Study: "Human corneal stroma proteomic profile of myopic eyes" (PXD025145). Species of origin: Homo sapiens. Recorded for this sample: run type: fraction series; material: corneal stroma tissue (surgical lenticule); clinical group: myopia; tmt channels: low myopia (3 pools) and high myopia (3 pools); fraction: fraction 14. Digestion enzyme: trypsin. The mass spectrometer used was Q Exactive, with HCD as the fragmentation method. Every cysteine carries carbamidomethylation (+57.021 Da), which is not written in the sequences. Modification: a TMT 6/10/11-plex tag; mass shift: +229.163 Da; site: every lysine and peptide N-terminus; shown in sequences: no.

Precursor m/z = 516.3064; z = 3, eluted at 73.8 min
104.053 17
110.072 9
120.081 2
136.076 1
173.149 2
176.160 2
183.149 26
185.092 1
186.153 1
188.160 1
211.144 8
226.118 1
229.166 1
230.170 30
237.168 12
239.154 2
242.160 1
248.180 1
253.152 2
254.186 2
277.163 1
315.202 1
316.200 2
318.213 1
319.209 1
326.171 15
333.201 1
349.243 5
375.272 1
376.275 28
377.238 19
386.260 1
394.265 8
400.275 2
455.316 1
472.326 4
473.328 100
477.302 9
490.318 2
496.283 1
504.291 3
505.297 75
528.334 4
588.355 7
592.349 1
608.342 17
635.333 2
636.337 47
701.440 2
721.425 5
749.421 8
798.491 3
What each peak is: 376.275 = y(1), 473.328 = y(2), 237.168 = y(2)^2, 588.355 = y(3), 701.440 = y(4), 798.491 = y(5), 377.238 = b(1), 505.297 = b(2), 636.337 = b(3), 749.421 = b(4), 455.316 = y(2)-H2O, 349.243 = a(1), 477.302 = a(2), 608.342 = a(3), 721.425 = a(4), 183.149 = internal-IP-CO, 211.144 = internal-IP, 326.171 = internal-PLD, 104.053 = immonium M, 120.081 = immonium F, 230.170 = intact tag
Proposed sequence: FQMIPLDPK
Conf.: high
Modified residues: only the fixed ones
Chemical formula: C67[13C]8H121N13[15N]2O17S
Calculated mass: 1545.8995 Da
Precursor error: -1.4 ppm
Matched intensity: 87%
Backbone bonds with an ion: 8 of 8
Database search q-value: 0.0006
Source protein: Thrombospondin-1 (THBS1, P07996)
Protein's organism: Homo sapiens
Precursor neutral mass: 1545.897 Da
Order taken from the database: none